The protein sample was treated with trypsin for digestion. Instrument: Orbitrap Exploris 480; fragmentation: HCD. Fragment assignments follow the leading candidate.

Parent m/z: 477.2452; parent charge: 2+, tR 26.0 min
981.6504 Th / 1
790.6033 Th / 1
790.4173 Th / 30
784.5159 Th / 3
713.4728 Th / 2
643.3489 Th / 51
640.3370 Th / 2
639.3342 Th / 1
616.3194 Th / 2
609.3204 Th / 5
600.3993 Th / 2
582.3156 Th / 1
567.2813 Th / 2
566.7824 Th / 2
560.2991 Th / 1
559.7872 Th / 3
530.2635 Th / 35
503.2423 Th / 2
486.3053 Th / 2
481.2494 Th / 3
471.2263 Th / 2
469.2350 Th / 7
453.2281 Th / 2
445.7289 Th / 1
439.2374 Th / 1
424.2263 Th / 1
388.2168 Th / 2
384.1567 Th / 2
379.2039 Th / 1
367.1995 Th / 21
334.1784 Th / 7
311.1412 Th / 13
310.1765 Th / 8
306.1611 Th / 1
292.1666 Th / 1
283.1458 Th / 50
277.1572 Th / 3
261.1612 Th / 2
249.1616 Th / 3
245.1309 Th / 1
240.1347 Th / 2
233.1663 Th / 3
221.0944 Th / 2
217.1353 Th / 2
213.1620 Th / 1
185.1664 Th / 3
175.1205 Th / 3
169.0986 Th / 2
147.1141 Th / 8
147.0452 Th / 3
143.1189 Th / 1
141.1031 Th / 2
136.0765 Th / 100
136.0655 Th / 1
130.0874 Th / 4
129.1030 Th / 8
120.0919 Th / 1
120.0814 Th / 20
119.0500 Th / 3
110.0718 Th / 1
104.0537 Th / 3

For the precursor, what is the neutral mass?
The expression (m/z − 1.00728) × 2 evaluates to 952.476 Da.

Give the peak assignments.
120.0814 [immonium F]; 129.1030 [y1-H2O]; 130.0874 [y1-NH3]; 136.0765 [immonium Y]; 147.1141 [y1]; 221.0944 [internal YG]; 233.1663 [internal FI-CO]; 249.1616 [internal IY-CO]; 261.1612 [internal FI]; 277.1572 [internal IY]; 283.1458 [a2]; 292.1666 [y2-H2O]; 310.1765 [y2]; 311.1412 [b2]; 334.1784 [internal IYG]; 367.1995 [y3]; 384.1567 [internal YGY]; 424.2263 [b3]; 481.2494 [internal FIYG]; 530.2635 [y4]; 643.3489 [y5]; 790.4173 [y6]

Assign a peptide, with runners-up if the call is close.
* YFIYGYK | confident, 99%

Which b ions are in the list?
b2 and b3.

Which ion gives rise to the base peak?
The peak at m/z 136.0765 is the ion immonium Y, which here means the immonium ion of tyrosine.

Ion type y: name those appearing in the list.
y1, y2, y3, y4, y5 and y6.

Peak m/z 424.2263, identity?
The m/z 424.2263 peak is b3, meaning the first 3 residues (YFI), charge 1+.